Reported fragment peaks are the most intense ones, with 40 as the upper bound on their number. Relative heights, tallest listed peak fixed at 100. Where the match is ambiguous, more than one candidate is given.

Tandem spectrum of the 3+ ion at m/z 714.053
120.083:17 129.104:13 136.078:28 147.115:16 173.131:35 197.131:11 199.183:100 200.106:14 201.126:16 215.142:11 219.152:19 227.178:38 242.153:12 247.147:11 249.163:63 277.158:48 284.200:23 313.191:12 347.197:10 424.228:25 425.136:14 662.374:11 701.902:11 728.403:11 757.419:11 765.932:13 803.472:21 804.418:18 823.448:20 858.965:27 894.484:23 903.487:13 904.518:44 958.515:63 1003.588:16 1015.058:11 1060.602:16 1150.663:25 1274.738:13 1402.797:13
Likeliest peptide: VSITPDLVEISGNSPDVGNVK (weak)
Measured neutral mass: 2139.137 Da
Annotation:
120.083 17 unassigned
129.104 13 unassigned
136.078 28 unassigned
147.115 16 y1+
173.131 35 unassigned
197.131 11 unassigned
199.183 100 unassigned
200.106 14 unassigned
201.126 16 unassigned
215.142 11 unassigned
219.152 19 unassigned
227.178 38 unassigned
242.153 12 unassigned
247.147 11 unassigned
249.163 63 unassigned
277.158 48 unassigned
284.200 23 unassigned
313.191 12 unassigned
347.197 10 unassigned
424.228 25 unassigned
425.136 14 unassigned
662.374 11 unassigned
701.902 11 unassigned
728.403 11 y7+
757.419 11 unassigned
765.932 13 unassigned
803.472 21 unassigned
804.418 18 unassigned
823.448 20 unassigned
858.965 27 unassigned
894.484 23 unassigned
903.487 13 unassigned
904.518 44 unassigned
958.515 63 unassigned
1003.588 16 unassigned
1015.058 11 unassigned
1060.602 16 unassigned
1150.663 25 unassigned
1274.738 13 unassigned
1402.797 13 unassigned

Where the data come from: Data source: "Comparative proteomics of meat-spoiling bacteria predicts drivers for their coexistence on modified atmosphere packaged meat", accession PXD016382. Sample details: material: bacterial cells; medium: meat simulation medium; time: exponential growth phase. Protease used: trypsin. Spectra were recorded on Q Exactive HF-X using HCD fragmentation.